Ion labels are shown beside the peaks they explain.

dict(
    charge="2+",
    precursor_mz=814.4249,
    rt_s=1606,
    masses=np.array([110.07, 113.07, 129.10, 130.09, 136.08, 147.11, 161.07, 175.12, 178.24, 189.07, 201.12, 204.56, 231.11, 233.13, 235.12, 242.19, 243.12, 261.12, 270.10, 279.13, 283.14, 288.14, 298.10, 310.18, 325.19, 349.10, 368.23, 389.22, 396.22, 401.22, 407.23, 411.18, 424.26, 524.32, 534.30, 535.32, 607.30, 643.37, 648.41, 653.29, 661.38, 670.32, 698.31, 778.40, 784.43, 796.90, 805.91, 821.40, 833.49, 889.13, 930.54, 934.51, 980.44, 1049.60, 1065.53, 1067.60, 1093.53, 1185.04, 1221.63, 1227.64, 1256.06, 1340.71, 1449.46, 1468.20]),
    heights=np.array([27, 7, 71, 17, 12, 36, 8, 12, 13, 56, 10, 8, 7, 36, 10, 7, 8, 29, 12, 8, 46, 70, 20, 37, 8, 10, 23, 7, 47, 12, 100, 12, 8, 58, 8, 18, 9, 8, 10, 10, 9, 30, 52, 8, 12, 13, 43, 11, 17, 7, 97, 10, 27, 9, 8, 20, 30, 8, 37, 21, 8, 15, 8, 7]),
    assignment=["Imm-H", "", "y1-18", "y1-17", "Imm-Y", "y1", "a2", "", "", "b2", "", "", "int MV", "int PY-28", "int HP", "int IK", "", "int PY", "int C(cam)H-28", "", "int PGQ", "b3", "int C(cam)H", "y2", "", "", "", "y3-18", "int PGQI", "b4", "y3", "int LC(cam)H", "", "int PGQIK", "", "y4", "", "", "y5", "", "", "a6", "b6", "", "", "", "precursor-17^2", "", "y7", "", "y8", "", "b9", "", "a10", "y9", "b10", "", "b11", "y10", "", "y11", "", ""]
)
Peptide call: GMVLC(cam)HPGQIKPYK
How sure: almost certain
Theoretical neutral mass: 1626.8374 Da; Precursor error: -1.3 ppm; Backbone bonds with an ion: 11 of 13; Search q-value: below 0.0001; Taxon: Prevotella intermedia; Order not fixed by the main ion series: G1-M2, G8-Q9

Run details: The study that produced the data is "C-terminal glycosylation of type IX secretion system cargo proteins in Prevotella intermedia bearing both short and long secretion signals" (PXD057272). The material is from Prevotella intermedia ATCC 25611 = DSM 20706. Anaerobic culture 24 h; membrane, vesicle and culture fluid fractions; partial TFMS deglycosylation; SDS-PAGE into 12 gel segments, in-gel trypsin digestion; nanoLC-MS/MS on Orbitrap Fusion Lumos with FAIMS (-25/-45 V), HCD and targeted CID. The sample: strain: ATCC 25611; medium: brain-heart infusion and tryptic soy broth with hemin, vitamin K and cysteine; time: 24 h growth. enzyme=trypsin. The instrument in this experiment was Orbitrap Fusion Lumos.